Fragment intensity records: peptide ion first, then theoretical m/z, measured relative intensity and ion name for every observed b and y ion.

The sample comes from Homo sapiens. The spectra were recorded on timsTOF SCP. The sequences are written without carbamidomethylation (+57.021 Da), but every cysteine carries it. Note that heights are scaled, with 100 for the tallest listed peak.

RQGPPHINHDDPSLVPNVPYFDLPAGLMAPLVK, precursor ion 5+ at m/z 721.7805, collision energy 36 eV
[498.799, 92] [y10++]
[527.355, 76] [y5+]
[634.300, 100] [b11++]
[658.396, 35] [y6+]
[673.353, 61] [b6+]
[726.342, 72] [b13++]
[782.884, 88] [b14++]
[832.419, 72] [b15++]
[899.538, 51] [y9+]
[937.966, 93] [b17++]
[996.591, 63] [y10+]

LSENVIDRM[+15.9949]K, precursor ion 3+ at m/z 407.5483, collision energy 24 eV
[339.684, 69] [y5++]
[389.218, 56] [y6++]
[444.209, 23] [b4+]
[446.239, 57] [y7++]
[450.249, 71] [y3+]
[464.248, 31] [b8++]
[510.761, 100] [y8++]
[543.277, 31] [b5+]
[554.277, 87] [y9++]
[565.276, 33] [y4+]
[678.360, 43] [y5+]
[777.429, 42] [y6+]
[891.472, 47] [y7+]

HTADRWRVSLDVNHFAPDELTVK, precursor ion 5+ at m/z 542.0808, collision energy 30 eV
[401.221, 72] [y7++]
[425.178, 74] [b4+]
[460.313, 40] [y4+]
[462.233, 59] [b7++]
[669.339, 62] [b11++]
[704.383, 59] [y6+]
[718.873, 72] [b12++]
[775.895, 100] [b13++]
[801.435, 78] [y7+]
[872.472, 51] [y8+]
[1019.541, 50] [y9+]
[1124.038, 58] [b19++]
[1180.580, 62] [b20++]

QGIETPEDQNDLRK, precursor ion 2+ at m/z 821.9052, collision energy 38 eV
[299.171, 84] [b3+]
[416.298, 75] [y3+]
[428.214, 75] [b4+]
[529.262, 64] [b5+]
[531.325, 52] [y4+]
[645.368, 74] [y5+]
[773.426, 21] [y6+]
[870.384, 49] [b8+]
[888.453, 67] [y7+]
[1114.549, 19] [y9+]
[1215.596, 75] [y10+]
[1344.639, 100] [y11+]

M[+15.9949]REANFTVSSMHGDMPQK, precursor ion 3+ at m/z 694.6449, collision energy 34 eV
[372.224, 73] [y3+]
[383.171, 52] [b6++]
[503.265, 39] [y4+]
[515.726, 76] [y9++]
[618.266, 58] [b5+]
[618.292, 35] [y5+]
[675.313, 72] [y6+]
[765.335, 64] [b6+]
[790.335, 100] [b14++]
[812.372, 22] [y7+]
[866.383, 44] [b7+]
[968.411, 58] [b17++]
[1030.444, 9] [y9+]

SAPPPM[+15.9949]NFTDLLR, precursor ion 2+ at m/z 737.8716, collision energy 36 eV
[401.287, 37] [y3+]
[617.362, 37] [y5+]
[764.430, 60] [y6+]
[858.381, 100] [b8+]
[1122.561, 64] [y9+]
[1219.614, 96] [y10+]

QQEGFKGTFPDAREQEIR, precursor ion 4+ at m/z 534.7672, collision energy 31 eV
[288.203, 22] [y2+]
[451.246, 68] [y7++]
[508.760, 23] [y8++]
[545.304, 12] [y4+]
[557.286, 100] [y9++]
[590.257, 45] [b5+]
[630.820, 26] [y10++]
[674.347, 11] [y5+]
[681.344, 29] [y11++]
[709.855, 62] [y12++]
[718.352, 3] [b6+]
[773.902, 22] [y13++]
[775.373, 17] [b7+]
[796.379, 2] [b14++]
[860.408, 12] [b15++]
[875.947, 25] [y15++]
[876.421, 15] [b8+]

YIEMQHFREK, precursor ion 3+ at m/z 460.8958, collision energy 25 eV
[277.155, 45] [b2+]
[358.696, 48] [y5++]
[406.197, 50] [b3+]
[422.725, 14] [y6++]
[432.257, 55] [y3+]
[488.245, 57] [y7++]
[552.766, 64] [y8++]
[553.266, 100] [b8++]
[579.325, 44] [y4+]
[609.308, 58] [y9++]
[716.384, 16] [y5+]
[844.442, 51] [y6+]
[975.483, 37] [y7+]
[1104.526, 30] [y8+]

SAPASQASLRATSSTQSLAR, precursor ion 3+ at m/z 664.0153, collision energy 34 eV
[574.331, 9] [y5+]
[589.318, 61] [y11++]
[613.294, 8] [b7+]
[658.334, 51] [b14++]
[689.376, 92] [y13++]
[724.894, 100] [y14++]
[788.924, 57] [y15++]
[832.440, 96] [y16++]
[849.442, 43] [y8+]
[867.958, 81] [y17++]
[916.485, 84] [y18++]
[969.511, 23] [b10+]

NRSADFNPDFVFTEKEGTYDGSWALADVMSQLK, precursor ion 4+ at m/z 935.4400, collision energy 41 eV
[388.255, 62] [y3+]
[475.287, 58] [y4+]
[582.757, 88] [b10++]
[606.328, 46] [y5+]
[632.291, 86] [b11++]
[691.316, 55] [b6+]
[705.826, 100] [b12++]
[756.349, 66] [b13++]
[805.359, 27] [b7+]
[820.423, 31] [y7+]
[891.460, 63] [y8+]
[1004.544, 19] [y9+]
[1239.546, 75] [b22++]